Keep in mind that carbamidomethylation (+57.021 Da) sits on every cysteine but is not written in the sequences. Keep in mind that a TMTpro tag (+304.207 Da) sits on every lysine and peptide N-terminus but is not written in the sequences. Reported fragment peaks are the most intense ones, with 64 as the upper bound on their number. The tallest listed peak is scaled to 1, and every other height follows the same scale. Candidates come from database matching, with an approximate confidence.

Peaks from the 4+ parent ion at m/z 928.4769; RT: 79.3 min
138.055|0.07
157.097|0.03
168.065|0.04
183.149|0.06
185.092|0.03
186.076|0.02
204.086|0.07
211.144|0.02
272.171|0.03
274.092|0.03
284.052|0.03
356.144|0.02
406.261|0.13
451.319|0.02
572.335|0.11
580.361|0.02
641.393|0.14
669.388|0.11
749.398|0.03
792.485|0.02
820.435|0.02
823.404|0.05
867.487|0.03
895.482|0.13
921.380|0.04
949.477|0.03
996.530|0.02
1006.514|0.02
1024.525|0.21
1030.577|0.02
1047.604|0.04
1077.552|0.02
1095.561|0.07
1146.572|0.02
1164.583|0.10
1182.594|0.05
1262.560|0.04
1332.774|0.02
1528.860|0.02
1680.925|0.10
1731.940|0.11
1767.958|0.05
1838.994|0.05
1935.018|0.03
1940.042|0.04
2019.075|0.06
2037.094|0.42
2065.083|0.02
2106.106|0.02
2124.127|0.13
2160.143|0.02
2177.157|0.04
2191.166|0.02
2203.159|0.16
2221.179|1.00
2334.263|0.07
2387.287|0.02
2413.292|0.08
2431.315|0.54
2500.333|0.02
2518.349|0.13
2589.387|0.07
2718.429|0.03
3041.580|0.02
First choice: TPS[+79.9663]PPEEASPLPSPTASPNHTLAPASPAPVRPR [strong]
Mods: phosphorylation on S3
Chemical formula: C154[13C]7H258N43[15N]2O53P
Calculated mass: 3709.8790 Da
Precursor mass error: -0.1 ppm
Matched intensity: 79%
Bond coverage: 18 of 32
Neutral mass: 3709.878 Da
Residues the ladder does not order: P2-S3, P4-E6, P18-H20, T21-A23, P24-S26, P27-R31, P32-R33
Explained peaks:
ion	m/z
y2	272.171
y7	792.485
y10	1047.604
y13	1332.774
y16	1680.925
y17	1767.958
y18	1838.994
y19	1940.042
y20	2037.094
y21	2124.127
y22	2221.179
y23	2334.263
y24	2431.315
y25	2518.349
y26	2589.387
y27	2718.429
y30	3041.580
b1	406.261
y10-NH3	1030.577
y20-H2O	2019.075
y21-H2O	2106.106
y22-H2O	2203.159
y24-H2O	2413.292
y25-H2O	2500.333
b3-H3PO4	572.335
b4-H3PO4	669.388
b6-H3PO4	895.482
b7-H3PO4	1024.525
b8-H3PO4	1095.561
b9-H3PO4	1182.594
b9-H2O	1262.560
internal SP-CO	157.097
internal PL-CO	183.149
internal SP	185.092
internal PL	211.144
internal PEE	356.144

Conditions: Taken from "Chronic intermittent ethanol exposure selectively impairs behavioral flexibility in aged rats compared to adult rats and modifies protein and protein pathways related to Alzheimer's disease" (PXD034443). The sample analysed here came from Rattus norvegicus. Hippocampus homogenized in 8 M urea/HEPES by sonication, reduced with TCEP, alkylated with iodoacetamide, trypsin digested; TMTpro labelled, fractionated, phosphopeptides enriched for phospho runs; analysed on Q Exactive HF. Sample conditions: material: hippocampus; time: young adult (8 weeks old at start); extract: phosphopeptide enrichment; tmt mix: ethanol gavage and water gavage rats; fraction: 3. Protease used: trypsin. Instrument = Q Exactive HF.